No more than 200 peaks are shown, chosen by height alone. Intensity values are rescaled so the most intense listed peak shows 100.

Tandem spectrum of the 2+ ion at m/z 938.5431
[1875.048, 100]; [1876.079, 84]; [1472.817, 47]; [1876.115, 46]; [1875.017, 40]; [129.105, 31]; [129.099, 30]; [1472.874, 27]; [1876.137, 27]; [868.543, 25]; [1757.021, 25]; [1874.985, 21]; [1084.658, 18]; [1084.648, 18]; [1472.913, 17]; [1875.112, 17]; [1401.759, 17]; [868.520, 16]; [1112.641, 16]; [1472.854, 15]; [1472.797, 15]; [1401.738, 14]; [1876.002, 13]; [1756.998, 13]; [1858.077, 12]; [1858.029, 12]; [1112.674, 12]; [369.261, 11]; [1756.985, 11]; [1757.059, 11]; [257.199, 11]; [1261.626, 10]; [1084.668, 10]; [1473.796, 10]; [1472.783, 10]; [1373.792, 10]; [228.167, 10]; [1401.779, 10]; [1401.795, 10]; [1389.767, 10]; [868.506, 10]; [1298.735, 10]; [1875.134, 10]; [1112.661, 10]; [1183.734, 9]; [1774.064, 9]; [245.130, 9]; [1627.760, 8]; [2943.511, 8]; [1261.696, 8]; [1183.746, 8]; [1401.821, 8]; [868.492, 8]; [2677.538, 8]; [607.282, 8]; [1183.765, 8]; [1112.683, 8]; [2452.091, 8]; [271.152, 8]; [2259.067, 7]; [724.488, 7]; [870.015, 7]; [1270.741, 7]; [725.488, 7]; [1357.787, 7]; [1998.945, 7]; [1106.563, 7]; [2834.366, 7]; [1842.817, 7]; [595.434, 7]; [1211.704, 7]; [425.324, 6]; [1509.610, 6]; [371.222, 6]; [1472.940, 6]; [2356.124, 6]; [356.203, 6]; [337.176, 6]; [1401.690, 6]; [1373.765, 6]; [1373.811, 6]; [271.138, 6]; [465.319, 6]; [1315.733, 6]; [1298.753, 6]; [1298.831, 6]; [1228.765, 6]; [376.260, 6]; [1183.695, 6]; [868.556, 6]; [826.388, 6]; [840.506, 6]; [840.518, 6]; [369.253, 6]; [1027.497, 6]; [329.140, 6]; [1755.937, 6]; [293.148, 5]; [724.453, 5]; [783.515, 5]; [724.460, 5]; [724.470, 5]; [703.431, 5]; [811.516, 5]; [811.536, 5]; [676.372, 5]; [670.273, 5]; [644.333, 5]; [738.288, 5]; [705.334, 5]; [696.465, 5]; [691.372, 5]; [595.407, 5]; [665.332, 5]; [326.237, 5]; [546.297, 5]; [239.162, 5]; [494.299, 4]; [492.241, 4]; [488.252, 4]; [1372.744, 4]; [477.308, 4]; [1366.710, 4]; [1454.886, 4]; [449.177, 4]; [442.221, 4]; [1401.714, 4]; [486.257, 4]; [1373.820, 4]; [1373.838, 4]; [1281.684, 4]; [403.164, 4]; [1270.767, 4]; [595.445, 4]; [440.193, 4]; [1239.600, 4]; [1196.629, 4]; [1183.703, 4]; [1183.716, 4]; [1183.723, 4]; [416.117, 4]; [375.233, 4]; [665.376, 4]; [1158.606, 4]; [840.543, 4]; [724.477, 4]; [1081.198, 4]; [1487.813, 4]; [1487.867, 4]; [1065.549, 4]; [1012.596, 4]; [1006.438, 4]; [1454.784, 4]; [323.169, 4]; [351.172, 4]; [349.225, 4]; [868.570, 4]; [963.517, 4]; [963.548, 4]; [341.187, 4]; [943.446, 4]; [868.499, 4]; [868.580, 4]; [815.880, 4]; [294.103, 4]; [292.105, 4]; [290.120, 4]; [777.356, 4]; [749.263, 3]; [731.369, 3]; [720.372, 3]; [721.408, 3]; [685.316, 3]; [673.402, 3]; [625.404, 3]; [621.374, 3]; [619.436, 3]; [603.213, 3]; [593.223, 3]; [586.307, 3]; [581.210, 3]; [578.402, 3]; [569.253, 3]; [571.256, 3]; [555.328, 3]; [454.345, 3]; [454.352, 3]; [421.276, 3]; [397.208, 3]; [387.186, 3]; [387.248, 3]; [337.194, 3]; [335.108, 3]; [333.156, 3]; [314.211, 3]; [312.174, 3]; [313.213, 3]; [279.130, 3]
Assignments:
y3 +KKT 376.26
y6 +SCV 665.38
b3 +VLR 369.26
b5 +IL 595.43
b6 +E 724.47
b7 +S 811.52
b8 +G 868.52
b10 +PF 1112.64
b11 +V 1211.70
b12 +S 1298.75
b13 +C 1401.76
b16 +VKK 1757.02
b4-NH3 465.32
b5-NH3 578.40
b16-H2O++ 870.02
a7 783.52
a10 1084.65
a11 1183.72
a13 1373.77
precursor 1876.08
Leading candidate: VLRILESGPFVSCVKKT
Confidence: 90%
Bonds covered: 11 of 16
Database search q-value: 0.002
From protein: Serotransferrin (TF, Q29443)
Residues: 45-61
Observed mass: 1875.072 Da
Order not fixed by the main ion series: V1-R3, P9-F10

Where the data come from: organism=Homo sapiens. Experimental condition: run type: fraction series; strain: IHW09013; material: HLA-homozygous B lymphoblastoid cells; medium: RPMI with 15% fetal bovine serum and sodium pyruvate; extract: HLA-DQ-bound peptides (SPVL3 antibody affinity eluate); fraction: RP-HPLC fraction 23. No enzymatic digestion preceded the measurement of these peptides. The instrument used was TripleTOF 5600.